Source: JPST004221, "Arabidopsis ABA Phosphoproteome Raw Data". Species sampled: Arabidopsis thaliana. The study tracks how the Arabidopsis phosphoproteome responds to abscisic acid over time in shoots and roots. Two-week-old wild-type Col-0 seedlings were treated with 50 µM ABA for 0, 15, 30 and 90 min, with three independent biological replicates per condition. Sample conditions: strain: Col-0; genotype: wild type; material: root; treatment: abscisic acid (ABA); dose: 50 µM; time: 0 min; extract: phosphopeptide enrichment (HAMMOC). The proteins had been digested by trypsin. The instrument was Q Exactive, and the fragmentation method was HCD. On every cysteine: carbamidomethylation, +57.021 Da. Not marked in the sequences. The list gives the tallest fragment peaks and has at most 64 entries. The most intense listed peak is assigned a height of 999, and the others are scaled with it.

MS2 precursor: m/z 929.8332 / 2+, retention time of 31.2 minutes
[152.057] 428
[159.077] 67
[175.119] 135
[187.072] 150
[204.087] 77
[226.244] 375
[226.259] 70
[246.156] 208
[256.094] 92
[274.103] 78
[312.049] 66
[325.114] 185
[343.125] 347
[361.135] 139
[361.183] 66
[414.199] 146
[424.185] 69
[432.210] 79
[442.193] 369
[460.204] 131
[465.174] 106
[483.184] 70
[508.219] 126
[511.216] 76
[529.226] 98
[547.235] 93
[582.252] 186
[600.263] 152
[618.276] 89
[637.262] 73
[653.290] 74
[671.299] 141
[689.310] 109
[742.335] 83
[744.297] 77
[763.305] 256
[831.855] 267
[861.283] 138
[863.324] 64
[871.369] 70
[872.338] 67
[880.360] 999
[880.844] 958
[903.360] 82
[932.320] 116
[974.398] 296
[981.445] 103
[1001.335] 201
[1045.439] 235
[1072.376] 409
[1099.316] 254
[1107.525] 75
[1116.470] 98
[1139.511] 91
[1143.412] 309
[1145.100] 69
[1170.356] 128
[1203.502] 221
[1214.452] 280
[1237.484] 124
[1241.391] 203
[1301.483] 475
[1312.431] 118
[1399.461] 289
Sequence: DASSVSAAAS(ph)AGS(ph)EM(ox)DAR
Confidence in the match: confident, 99%
Error: +1.6 ppm; Backbone bonds with an ion: 15 of 17; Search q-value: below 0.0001; Observed mass: 1857.652 Da; Residues whose order the peaks leave open: D1-A2, G12-S13
Fragment assignments: [(880.844, "prec-98(2+)"), (1301.483, "y13-98"), (1072.376, "y10-98"), (442.193, "b5-18"), (343.125, "b4-18"), (1143.412, "y11-98"), (1399.461, "y13"), (1214.452, "y12-98"), (763.305, "y7-98"), (1099.316, "y9"), (246.156, "y2"), (1241.391, "y11"), (1001.335, "y9-98"), (600.263, "b7-18"), (187.072, "b2"), (671.299, "b8-18"), (361.135, "b4"), (861.283, "y7"), (175.119, "y1"), (460.204, "b5"), (1170.356, "y10"), (508.219, "y4"), (1312.431, "y12"), (932.320, "y8"), (689.310, "b8"), (529.226, "b6-18"), (547.235, "b6"), (256.094, "b3-18"), (618.276, "b7"), (742.335, "b9-18"), (432.210, "a5"), (274.103, "b3"), (744.297, "y15-98(2+)"), (637.262, "y5"), (159.077, "a2"), (361.183, "y3")]